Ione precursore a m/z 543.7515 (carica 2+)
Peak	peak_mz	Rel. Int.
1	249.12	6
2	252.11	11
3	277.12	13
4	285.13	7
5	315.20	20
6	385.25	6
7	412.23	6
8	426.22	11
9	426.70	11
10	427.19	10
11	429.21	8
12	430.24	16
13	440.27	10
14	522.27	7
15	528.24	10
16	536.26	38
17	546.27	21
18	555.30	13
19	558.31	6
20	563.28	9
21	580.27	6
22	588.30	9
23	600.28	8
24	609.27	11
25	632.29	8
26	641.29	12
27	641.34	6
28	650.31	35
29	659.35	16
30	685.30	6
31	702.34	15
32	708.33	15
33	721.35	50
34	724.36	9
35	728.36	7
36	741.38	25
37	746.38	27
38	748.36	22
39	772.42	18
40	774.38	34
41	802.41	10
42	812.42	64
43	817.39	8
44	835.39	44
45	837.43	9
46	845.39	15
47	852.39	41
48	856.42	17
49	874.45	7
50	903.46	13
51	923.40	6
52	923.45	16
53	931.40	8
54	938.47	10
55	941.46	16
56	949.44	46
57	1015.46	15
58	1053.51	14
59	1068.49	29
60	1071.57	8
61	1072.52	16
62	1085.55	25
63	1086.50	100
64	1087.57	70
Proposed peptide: HNSPEEFAR (90%)
Modified residues: none; Formula: C46H67N15O16; Theoretical neutral mass: 1085.4890 Da; Order not fixed by the main ion series: P4-E5, E6-R9
Assignments: 252.11 [b(2)]; 522.27 [y(4)]; 748.36 [y(6)]; 817.39 [y(7)-H2O]; 835.39 [y(7)]; 949.44 [y(8)]; 1086.50 [prec]

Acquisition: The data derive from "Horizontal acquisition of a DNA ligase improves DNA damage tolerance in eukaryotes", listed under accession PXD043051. Sample species: Adineta vaga. Bdelloid rotifer Adineta vaga was exposed to X-ray radiation and its soluble proteome was compared with non-irradiated animals at several times after irradiation. The aim was to find proteins induced by ionizing radiation, such as a horizontally acquired DNA ligase. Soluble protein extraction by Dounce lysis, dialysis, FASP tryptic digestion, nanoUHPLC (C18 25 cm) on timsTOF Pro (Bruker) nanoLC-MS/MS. Sample conditions: material: whole animal soluble protein extract. Digestion was done with trypsin. Instrument used: timsTOF Pro.